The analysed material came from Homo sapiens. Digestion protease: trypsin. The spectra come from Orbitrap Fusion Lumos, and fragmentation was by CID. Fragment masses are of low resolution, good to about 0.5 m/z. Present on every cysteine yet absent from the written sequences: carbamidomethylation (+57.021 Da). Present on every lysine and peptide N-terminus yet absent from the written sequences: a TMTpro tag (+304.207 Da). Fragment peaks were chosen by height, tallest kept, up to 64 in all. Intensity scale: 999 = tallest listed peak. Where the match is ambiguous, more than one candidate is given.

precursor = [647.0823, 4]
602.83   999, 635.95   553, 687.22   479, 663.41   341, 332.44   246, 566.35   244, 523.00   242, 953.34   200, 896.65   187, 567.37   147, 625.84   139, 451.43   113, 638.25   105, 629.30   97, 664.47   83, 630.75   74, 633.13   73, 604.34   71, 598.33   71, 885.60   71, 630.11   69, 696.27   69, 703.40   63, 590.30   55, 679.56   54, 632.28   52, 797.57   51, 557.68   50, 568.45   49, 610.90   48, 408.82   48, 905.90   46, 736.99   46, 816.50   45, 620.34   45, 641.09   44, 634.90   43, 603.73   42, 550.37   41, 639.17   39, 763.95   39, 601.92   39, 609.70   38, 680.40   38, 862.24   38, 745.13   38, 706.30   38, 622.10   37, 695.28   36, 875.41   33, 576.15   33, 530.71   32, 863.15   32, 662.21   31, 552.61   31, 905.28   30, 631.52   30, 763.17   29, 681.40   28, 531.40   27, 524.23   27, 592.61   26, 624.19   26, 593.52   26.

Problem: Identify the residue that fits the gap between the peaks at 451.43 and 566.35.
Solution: Measured gap 114.92 versus residue mass 115.03: a match to aspartate (D).

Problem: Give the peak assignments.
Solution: 332.44 -> y3^2; 451.43 -> y1; 566.35 -> y2; 590.30 -> b3; 663.41 -> y3; 664.47 -> y3 13C; 703.40 -> b4; 816.50 -> b5; 896.65 -> b13-H2O^2

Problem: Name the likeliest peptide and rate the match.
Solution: GDILLDENCCVESLPDK
P(correct): 0.99

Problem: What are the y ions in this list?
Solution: y1, y2 and y3.

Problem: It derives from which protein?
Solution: Switch-associated protein 70 (SWAP70, Q9UH65), residues 252 to 268.

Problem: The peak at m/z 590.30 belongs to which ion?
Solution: That's b3 at m/z 590.30, in other words the first 3 residues (GDI), charge 1+.